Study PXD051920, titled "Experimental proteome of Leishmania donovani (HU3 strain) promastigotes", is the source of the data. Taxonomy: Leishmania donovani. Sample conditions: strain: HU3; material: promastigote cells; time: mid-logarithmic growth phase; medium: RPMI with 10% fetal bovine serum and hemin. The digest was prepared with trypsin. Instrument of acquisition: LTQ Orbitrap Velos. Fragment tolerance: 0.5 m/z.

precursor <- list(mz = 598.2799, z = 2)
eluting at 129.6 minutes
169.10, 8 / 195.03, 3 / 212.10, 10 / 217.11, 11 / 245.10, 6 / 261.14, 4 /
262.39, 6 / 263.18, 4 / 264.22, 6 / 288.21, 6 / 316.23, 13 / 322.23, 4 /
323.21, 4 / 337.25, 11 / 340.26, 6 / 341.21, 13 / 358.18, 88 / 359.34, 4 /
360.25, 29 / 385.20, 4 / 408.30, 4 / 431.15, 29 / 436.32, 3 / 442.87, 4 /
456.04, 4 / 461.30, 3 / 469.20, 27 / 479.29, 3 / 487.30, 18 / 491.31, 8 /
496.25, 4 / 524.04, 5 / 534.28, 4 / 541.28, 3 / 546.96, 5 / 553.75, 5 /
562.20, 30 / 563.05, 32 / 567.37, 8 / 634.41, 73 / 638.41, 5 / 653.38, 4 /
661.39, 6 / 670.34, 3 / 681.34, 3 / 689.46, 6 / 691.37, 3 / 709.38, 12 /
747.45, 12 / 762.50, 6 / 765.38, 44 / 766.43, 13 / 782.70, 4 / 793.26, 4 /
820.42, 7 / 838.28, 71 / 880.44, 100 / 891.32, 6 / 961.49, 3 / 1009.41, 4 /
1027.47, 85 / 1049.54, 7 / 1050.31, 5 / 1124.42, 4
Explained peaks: 261.14 -> y2 | 358.18 -> y3 | 487.30 -> y4 | 634.41 -> y5 | 765.38 -> y6 | 880.44 -> y7 | 1027.47 -> y8 | 563.05 -> y9++ | 169.10 -> b2 | 316.23 -> b3 | 431.15 -> b4 | 562.20 -> b5 | 709.38 -> b6 | 838.28 -> b7 | 1049.54 -> b9 | 340.26 -> y3-H2O | 341.21 -> y3-NH3 | 469.20 -> y4-H2O | 747.45 -> y6-H2O | 1009.41 -> y8-H2O | 691.37 -> b6-H2O | 820.42 -> b7-H2O | 288.21 -> a3 | 534.28 -> a5 | 681.34 -> a6 | 359.34 -> y3 M+1 | 766.43 -> y6 M+1
First choice: APFDMFEPNK
Est. probability: 99%
Chemical formula: C55H78N12O16S
Calculated mass: 1194.5379 Da
Precursor mass error: +6.1 ppm
Share of listed intensity explained: 77%
Bond coverage: 9 of 9
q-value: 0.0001
Residues whose order the peaks leave open: none